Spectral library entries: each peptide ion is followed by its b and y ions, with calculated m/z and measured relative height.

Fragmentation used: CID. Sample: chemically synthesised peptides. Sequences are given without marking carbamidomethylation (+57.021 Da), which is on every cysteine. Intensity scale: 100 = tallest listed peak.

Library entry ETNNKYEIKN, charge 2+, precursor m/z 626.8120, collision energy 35
261.156 17 y2+
374.240 37 y3+
375.674 6 b6++
440.196 4 b7++
454.745 4 y7++
459.183 4 b4+
496.738 4 b8++
503.282 17 y4+
511.767 19 y8++
560.785 17 b9++
562.291 31 y9++
587.278 13 b5+
666.346 21 y5+
750.342 6 b6+
794.441 8 y6+
879.384 62 b7+
908.484 6 y7+
992.468 100 b8+
1022.527 6 y8+
1120.563 8 b9+

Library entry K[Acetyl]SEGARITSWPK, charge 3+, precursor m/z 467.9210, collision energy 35
147.113 2 y1+
244.166 9 y2+
258.145 12 b2+
259.142 1 y4++
336.177 2 b6++
387.187 5 b3+
392.719 2 b7++
430.245 2 y3+
443.243 2 b8++
444.209 4 b4+
479.777 2 y8++
486.759 35 b9++
508.288 30 y9++
515.246 1 b5+
517.277 2 y4+
572.809 100 y10++
579.799 6 b10++
616.325 95 y11++
618.325 5 y5+
628.325 4 b11++
671.347 1 b6+
731.409 2 y6+
784.431 2 b7+
885.479 1 b8+
972.511 2 b9+
1158.590 1 b10+

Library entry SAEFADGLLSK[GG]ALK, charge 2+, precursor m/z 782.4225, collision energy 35
260.197 2 y2+
288.119 4 b3+
331.234 5 y3+
435.187 4 b4+
443.790 2 y7++
472.300 2 y8++
506.225 6 b5+
529.814 2 y9++
565.332 2 y10++
573.372 20 y4+
617.309 4 b11++
621.251 13 b6+
638.867 20 y11++
652.828 5 b12++
660.404 49 y5+
678.273 3 b7+
703.388 17 y12++
709.370 1 b13++
773.488 100 y6+
791.357 4 b8+
886.572 17 y7+
904.441 11 b9+
943.594 46 y8+
991.473 5 b10+
1058.620 37 y9+
1129.658 23 y10+
1233.611 5 b11+
1276.726 7 y11+
1304.648 5 b12+
1417.732 12 b13+

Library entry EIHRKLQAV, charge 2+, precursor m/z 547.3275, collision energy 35
189.123 2 y2+
243.134 3 b2+
317.182 10 y3+
332.698 8 b5++
380.193 33 b3+
389.240 10 b6++
426.264 98 y7++
430.266 8 y4+
453.269 45 b7++
482.806 66 y8++
488.788 100 b8++
536.294 10 b4+
558.361 11 y5+
664.389 22 b5+
714.462 23 y6+
777.473 39 b6+
851.521 17 y7+
905.532 4 b7+

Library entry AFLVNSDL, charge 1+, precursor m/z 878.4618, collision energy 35
332.197 18 b3+
334.161 2 y3+
431.265 22 b4+
448.204 16 y4+
545.308 15 b5+
547.272 16 y5+
632.340 23 b6+
660.356 19 y6+
747.367 100 b7+
807.425 2 y7+

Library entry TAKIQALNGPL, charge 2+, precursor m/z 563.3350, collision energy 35
173.092 4 b2+
229.155 33 y2+
286.176 27 y3+
301.187 12 b3+
400.219 35 y4+
414.271 19 b4+
449.261 2 b9++
477.293 6 y9++
497.788 32 b10++
513.303 21 y5+
542.330 82 b5+
584.340 50 y6+
613.367 36 b6+
712.399 17 y7+
726.451 100 b7+
825.483 20 y8+
840.494 30 b8+
897.515 20 b9+
953.578 12 y9+
994.568 4 b10+

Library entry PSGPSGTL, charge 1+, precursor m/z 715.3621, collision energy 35
242.114 5 b3+
339.166 5 b4+
426.198 14 b5+
474.256 43 y5+
483.220 8 b6+
531.277 100 y6+
584.267 27 b7+
618.309 18 y7+